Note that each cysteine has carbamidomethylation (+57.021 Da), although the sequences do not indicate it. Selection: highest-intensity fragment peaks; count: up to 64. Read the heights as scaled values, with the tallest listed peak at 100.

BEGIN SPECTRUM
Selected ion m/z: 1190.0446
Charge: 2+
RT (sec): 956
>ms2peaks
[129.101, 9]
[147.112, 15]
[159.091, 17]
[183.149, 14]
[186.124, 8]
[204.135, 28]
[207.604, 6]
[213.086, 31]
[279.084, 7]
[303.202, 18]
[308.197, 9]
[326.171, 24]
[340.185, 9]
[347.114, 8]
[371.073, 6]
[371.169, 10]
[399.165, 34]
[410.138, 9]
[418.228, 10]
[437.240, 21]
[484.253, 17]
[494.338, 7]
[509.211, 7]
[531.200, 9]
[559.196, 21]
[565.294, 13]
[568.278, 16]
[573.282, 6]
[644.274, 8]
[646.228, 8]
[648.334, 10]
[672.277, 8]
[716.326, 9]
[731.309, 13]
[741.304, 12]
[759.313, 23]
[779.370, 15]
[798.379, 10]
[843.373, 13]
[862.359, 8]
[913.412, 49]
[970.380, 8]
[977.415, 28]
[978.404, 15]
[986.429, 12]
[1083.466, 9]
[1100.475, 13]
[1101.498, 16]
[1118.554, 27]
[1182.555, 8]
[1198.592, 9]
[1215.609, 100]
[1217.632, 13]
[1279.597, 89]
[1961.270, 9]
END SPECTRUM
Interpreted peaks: 147.112 y1, 204.135 y2, 303.202 y3, 418.228 y4, 565.294 y5, 843.373 y7, 1182.555 y10, 1279.597 y11, 326.171 b3, 672.277 b5, 759.313 b6, 986.429 b8, 1100.475 b9, 129.101 y1-H2O, 186.124 y2-H2O, 648.334 y6-CH4SO, 779.370 y7-CH4SO, 1118.554 y10-CH4SO, 1215.609 y11-CH4SO, 741.304 b6-H2O, 1083.466 b9-NH3, 183.149 a2, 308.197 int. PPL, 340.185 int. PLE, 399.165 int. PDW, 410.138 int. M[Oxidation]FD, 437.240 int. PPLE, 559.196 int. PDWC, 568.278 int. PPLEM, 646.228 int. PDWCS, 159.091 W immonium
First choice: IPDWCSLNNPPLEMM[Oxidation]FDVGK - low, 50%; else IPDWCSLNNPPLEM[Oxidation]MFDVGK - low, 50%
The site of the modification is ambiguous.

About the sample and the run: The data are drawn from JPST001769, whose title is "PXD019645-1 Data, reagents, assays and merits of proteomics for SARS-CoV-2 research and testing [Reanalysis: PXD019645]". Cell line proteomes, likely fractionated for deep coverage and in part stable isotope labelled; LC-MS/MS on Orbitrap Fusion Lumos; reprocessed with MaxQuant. The proteins underwent trypsin digestion. The instrument was Orbitrap Fusion Lumos.